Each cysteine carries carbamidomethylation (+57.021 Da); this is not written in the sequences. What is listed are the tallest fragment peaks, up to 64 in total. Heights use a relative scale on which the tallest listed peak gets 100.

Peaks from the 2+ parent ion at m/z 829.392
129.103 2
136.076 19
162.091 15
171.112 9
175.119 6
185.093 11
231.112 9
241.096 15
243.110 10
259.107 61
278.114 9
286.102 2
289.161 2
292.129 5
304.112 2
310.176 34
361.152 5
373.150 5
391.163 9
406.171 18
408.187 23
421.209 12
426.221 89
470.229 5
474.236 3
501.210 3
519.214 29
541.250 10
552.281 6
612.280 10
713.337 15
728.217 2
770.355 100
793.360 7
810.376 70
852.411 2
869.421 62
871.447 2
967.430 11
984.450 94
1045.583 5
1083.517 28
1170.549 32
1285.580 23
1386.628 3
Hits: {"LGTTDSVDVGTADHNR": 0.99}
PTMs: none
Formula: C66H108N22O28
Calculated mass: 1656.7703 Da
Share of listed intensity explained: 56%
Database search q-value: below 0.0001
Order not shown by the fragments: L1-G2
Explained peaks:
y7	770.36
y9	984.45
y3	426.22
y8	869.42
y11	1170.55
y10	1083.52
y12	1285.58
y6	713.34
y9-NH3	967.43
y5	612.28
y4	541.25
b2	171.11
y1	175.12
b5-H2O	470.23
y13	1386.63
int. TDS-H2O	286.10
y2	289.16
int. TDS	304.11

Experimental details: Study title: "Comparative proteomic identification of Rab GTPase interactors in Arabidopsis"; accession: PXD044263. The sample comes from Arabidopsis thaliana. Liquid-grown seedling roots treated with NAA; DTSSP crosslinking, microsome solubilisation in CHAPS, anti-GFP magnetic bead co-IP; short SDS-PAGE, in-gel trypsin digestion; C18 nanoLC 60 min gradient, Q Exactive HF, top-12 HCD. Experimental condition: strain: Col-0; material: roots; treatment: naphthyl acetic acid; dose: 5 µM; time: 3 days after treatment (17 days growth); medium: 0.3x Murashige and Skoog, 1% sucrose, liquid; extract: anti-GFP co-immunoprecipitation of crosslinked microsomes. enzyme=trypsin.